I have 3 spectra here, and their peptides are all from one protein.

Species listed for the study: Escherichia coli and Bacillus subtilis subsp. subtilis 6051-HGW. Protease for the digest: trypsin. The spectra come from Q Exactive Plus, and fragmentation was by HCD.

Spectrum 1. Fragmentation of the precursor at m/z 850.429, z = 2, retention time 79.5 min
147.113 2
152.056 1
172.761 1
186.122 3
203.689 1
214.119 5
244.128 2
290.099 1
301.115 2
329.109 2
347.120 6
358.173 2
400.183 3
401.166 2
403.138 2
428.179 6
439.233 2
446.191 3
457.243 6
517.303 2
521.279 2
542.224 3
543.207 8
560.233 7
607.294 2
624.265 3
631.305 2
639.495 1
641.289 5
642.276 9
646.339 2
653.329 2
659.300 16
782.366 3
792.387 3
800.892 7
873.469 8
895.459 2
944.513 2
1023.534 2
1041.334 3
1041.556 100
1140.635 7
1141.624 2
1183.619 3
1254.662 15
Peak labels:
147.113  y1
186.122  internal-VN-CO
214.119  internal-VN
244.128  internal-SGV
290.099  b3
329.109  b4-H2O
347.120  b4
358.173  internal-SGVN
428.179  b5-H2O
446.191  b5
517.303  y4
521.279  y10²⁺
542.224  b6-H2O
543.207  b6-NH3
560.233  b6
631.305  a7
641.289  b7-H2O
642.276  b7-NH3
646.339  y5
659.300  b7
873.469  y8
944.513  y9
1023.534  y10-H2O
1041.556  y10
1140.635  y11
1254.662  y12
Assignment: SDSGVNVPAGGIEQELK (confidence 0.99)

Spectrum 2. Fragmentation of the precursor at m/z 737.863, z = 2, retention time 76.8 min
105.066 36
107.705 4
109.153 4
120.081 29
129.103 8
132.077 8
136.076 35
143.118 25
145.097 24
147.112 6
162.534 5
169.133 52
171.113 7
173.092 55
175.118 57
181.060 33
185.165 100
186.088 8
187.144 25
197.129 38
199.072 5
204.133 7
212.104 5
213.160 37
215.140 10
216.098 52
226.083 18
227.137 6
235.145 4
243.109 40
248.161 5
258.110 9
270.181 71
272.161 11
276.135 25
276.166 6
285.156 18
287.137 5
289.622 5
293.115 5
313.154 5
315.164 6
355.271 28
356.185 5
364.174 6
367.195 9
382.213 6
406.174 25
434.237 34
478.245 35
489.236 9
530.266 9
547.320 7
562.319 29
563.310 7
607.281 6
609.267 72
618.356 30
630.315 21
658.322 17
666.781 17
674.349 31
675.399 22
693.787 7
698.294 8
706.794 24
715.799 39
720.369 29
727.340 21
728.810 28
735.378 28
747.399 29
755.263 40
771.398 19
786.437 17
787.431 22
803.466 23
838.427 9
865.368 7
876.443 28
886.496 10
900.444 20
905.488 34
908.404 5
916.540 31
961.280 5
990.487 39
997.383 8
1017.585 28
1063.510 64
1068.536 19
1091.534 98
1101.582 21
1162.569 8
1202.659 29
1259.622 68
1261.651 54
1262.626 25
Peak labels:
129.103  y1-H2O
136.076  imm Y
147.112  y1
199.072  b2-NH3
204.133  y2
216.098  b2
285.156  a3
313.154  b3
367.195  y3
530.266  y4
630.315  y10²⁺
658.322  y5
771.398  y6
900.444  y7
1063.510  y8
1162.569  y9
1259.622  y10
Assignment: SQPVYEIQYYGK (confidence 0.99)
Probably mixed in: GAFVSQVLPNSSAAK/2 at m/z 738.40, with b3 276.135, y7 674.349, y8 787.431, y9 886.496, y11 1101.582

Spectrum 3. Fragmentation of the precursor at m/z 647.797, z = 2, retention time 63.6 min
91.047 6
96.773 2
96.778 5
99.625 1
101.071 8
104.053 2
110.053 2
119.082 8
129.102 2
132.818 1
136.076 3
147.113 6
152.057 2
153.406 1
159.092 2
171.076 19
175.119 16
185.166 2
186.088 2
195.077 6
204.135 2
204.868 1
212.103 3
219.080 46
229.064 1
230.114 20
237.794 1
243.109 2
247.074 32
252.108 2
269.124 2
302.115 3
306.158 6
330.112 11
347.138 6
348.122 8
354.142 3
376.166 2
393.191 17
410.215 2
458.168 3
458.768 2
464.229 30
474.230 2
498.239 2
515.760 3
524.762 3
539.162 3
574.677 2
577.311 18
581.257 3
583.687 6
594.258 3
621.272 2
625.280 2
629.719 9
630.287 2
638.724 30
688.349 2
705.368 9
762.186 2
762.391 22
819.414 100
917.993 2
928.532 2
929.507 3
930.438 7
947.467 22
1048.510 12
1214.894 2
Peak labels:
101.071  imm Q
104.053  imm M
175.119  y1
186.088  internal-QG
212.103  internal-TQ-H2O
219.080  a2
229.064  b2-H2O
230.114  internal-TQ
243.109  internal-QGG
247.074  b2
306.158  y2
330.112  b3-H2O
348.122  b3
376.166  y3-NH3
393.191  y3
410.215  y8²⁺
458.168  b4-H2O
464.229  y4
515.760  y10-H2O²⁺
524.762  y10²⁺
577.311  y5
688.349  y6-NH3
705.368  y6
762.391  y7
819.414  y8
930.438  y9-NH3
947.467  y9
1048.510  y10
Assignment: DMTQGGQIASMR (confidence 0.99)

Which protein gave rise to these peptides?
Coupling protein TraD (traD, P09130, Escherichia coli).

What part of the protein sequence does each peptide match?
DMTQGGQIASMR (7-18), SQPVYEIQYYGK (75-86), SDSGVNVPAGGIEQELK (635-651).

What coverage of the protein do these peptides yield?
41 of 717 residues, which is 6%.